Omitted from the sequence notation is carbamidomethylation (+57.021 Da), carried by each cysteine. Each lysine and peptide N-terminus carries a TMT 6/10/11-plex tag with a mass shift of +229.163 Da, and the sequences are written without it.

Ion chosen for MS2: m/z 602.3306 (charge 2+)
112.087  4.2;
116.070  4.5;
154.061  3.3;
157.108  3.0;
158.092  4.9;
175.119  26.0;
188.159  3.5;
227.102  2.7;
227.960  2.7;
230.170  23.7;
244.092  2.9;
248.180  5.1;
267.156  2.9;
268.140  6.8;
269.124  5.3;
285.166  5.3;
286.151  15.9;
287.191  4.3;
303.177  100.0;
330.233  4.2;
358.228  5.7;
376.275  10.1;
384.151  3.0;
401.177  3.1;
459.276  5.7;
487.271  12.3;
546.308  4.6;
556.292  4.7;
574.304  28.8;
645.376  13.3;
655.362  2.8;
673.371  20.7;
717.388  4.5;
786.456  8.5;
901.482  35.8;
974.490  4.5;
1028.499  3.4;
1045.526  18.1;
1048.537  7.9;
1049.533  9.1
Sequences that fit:
- GAESVLDQR | 99%
PTMs: only the fixed ones
Calculated monoisotopic mass: 1202.6458 Da
Explained intensity: 79%
Cleavages seen: 8 of 8
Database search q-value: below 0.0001
Taxon: Drosophila melanogaster
Precursor neutral mass: 1202.647 Da
Ions assigned:
175.119 y1+
303.177 y2+
717.388 y6+
287.191 b1+
358.228 b2+
487.271 b3+
574.304 b4+
673.371 b5+
786.456 b6+
901.482 b7+
157.108 y1-H2O+
158.092 y1-NH3+
285.166 y2-H2O+
286.151 y2-NH3+
401.177 y3-NH3+
556.292 b4-H2O+
655.362 b5-H2O+
330.233 a2+
459.276 a3+
546.308 a4+
645.376 a5+
244.092 int. DQ
112.087 imm R-NH3
230.170 intact tag

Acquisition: The sample was obtained from Drosophila melanogaster. Recorded for this sample: material: embryos; time: 18-24 h after egg laying; extract: anti-HA immunoprecipitation; mixed conditions: BRWD3-HA IP and Oregon-R control IP, 3 replicates each. Peptides were generated by digestion with trypsin. Tandem mass spectra were obtained on Orbitrap Fusion by means of HCD fragmentation.